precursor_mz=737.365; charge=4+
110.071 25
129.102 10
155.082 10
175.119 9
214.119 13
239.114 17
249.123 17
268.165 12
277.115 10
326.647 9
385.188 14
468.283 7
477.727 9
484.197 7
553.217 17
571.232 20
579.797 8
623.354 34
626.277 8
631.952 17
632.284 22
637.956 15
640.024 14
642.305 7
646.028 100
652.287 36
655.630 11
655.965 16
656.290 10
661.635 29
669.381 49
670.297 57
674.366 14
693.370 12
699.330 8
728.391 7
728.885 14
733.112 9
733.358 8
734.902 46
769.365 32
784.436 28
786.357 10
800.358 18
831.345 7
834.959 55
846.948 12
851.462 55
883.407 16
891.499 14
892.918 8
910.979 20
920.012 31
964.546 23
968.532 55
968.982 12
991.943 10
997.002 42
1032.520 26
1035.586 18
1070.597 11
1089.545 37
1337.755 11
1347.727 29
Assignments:
175.119	y1+ +R
623.354	y5+
851.462	y7+ +LD
964.546	y8+ +L
1035.586	y9+ +A
1347.727	y12+ +PSQ
674.366	y12++
846.948	y15++ +HAH
910.979	y17++ +GA
997.002	y19++ +GD
1032.520	y20++ +A
1089.545	y21++ +N
239.114	b2+ +HT
484.197	b4+ +C[+71.0371]A
571.232	b5+ +S
670.297	b6+ +V
769.365	b7+ +V
385.188	b7++
883.407	b8+ +N
477.727	b9++ +A
800.358	b16++
637.956	b19+++ +PSQ
991.943	b20++ +A
661.635	b20+++
699.330	b21+++ +L
553.217	b5-H2O+
277.115	b5-H2O++
652.287	b6-H2O+
326.647	b6-H2O++
642.305	a6+
733.112	p-NH3++++
214.119	int VN
249.123	int FT
110.071	imm(H)
733.358	p-NH3++++ 13C
Candidate: HTC[+71.0371]ASVVNAGDGAHAHPSQALLDSFTIR
Confidence: likely

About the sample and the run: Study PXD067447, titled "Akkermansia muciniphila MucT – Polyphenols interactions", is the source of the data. Species sampled: Akkermansia muciniphila ATCC BAA-835. The sample: strain: MucT (ATCC BAA-835); material: cells; medium: basal medium; treatment: vehicle control; time: 12 h. Digestion protease: trypsin. Spectra were recorded on Orbitrap Exploris 480 using HCD fragmentation.